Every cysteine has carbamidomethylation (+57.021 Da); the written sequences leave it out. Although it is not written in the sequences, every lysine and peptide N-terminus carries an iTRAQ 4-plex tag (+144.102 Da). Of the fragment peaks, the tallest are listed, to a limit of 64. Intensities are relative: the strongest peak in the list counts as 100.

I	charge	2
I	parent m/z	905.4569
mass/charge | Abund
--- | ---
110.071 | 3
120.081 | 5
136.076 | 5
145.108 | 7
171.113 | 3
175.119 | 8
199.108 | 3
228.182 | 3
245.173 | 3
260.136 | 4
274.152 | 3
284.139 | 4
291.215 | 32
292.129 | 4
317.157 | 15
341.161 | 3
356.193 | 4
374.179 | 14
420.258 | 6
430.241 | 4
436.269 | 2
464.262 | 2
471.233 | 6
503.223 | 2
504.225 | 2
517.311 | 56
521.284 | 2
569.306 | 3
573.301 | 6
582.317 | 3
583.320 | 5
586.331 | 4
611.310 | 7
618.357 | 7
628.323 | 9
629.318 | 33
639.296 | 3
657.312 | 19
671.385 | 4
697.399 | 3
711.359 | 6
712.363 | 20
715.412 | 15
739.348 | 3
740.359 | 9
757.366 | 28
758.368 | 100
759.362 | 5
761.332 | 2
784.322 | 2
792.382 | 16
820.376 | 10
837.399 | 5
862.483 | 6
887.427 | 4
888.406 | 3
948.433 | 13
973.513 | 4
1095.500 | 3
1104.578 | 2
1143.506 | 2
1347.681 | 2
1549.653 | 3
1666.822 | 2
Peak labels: 291.22: y1 +K; 420.26: y2 +E; 517.31: y3 +P; 618.36: y4 +T; 715.41: y5 +P; 862.48: y6 +F; 317.16: b2 +GD; 374.18: b3 +G; 471.23: b4 +P; 657.31: b5 +W; 820.38: b6 +Y; 948.43: b7 +Q; 1095.50: b8 +F; 697.40: y5-H2O; 973.51: y7-NH3; 639.30: b5-H2O; 629.32: a5; 792.38: a6; 341.16: internal-GPW; 504.23: internal-GPWY; 120.08: immonium F; 136.08: immonium Y; 145.11: whole tag
First choice: GDGPWYQFPTPEK
Reliability: 99%
Modifications: only the fixed ones
Formula: C80[13C]6H120N18[15N]2O23
Theoretical neutral mass: 1808.8977 Da
Explained intensity: 49%
Protein match: NADH dehydrogenase [ubiquinone] 1 beta subcomplex subunit 5, mitochondrial (Ndufb5, Q9CQH3)
Measured neutral mass: 1808.899 Da
Order not fixed by the main ion series: G1-D2

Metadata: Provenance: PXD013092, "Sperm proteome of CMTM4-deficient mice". Sample species: Mus musculus. Conditions of this sample: material: sperm; itraq mix: Cmtm4 knockout and wild type. Peptides were produced with trypsin as the protease. The measurements were made on Q Exactive.